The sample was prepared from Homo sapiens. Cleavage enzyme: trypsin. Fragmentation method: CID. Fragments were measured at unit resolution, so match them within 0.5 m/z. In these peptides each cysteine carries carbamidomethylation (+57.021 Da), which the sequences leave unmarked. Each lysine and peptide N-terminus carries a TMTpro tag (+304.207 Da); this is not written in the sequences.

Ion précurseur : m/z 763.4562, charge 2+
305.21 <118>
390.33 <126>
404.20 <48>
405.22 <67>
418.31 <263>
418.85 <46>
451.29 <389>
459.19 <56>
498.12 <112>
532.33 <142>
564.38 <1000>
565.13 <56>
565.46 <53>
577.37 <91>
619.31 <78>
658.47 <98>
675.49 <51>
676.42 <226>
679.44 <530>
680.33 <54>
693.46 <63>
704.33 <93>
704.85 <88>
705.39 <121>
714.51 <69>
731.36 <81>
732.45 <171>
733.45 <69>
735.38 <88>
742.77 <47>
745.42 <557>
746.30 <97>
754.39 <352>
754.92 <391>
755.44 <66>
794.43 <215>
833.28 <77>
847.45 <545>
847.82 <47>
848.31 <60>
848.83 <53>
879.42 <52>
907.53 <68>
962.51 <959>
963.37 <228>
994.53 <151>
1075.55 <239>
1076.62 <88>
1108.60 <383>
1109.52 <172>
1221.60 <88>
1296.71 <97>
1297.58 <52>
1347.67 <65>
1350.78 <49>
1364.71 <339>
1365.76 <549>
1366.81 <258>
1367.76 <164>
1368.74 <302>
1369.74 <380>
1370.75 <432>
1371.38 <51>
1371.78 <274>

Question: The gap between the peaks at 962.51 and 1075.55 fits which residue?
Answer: The match is leucine or isoleucine (L/I): gap 113.04, residue mass 113.08.

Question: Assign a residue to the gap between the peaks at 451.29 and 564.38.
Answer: Between the peaks lies a gap of 113.09, matching leucine or isoleucine (L/I), for which the residue mass is 113.08.

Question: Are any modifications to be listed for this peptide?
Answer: No modification to report.

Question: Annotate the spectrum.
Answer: 390.33 is a1, 418.31 is b1, 451.29 is y1, 532.33 is b2, 564.38 is y2, 679.44 is y3, 680.33 is y3+i, 714.51 is b4-H2O, 732.45 is b4, 733.45 is b4+i, 754.39 is precursor-H2O²⁺, 794.43 is y4, 847.45 is b5, 962.51 is b6, 963.37 is b6+i, 994.53 is y6, 1075.55 is b7, 1076.62 is b7+i, 1108.60 is y7, 1109.52 is y7+i

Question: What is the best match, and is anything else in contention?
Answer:
1) LNISDDLK [0.90]
2) LNSIDDLK [0.10]
These differ by one swap of neighbours.

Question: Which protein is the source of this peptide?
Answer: Uncharacterized protein C10orf67, mitochondrial (C10orf67, Q8IYJ2), residues 71 to 78.

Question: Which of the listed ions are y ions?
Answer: y1, y2, y3, y4, y6 and y7.

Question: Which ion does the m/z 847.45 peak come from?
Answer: m/z 847.45 is due to b5, that is, the first 5 residues (LNISD), charge 1+.

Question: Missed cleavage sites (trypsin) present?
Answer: No missed cleavages.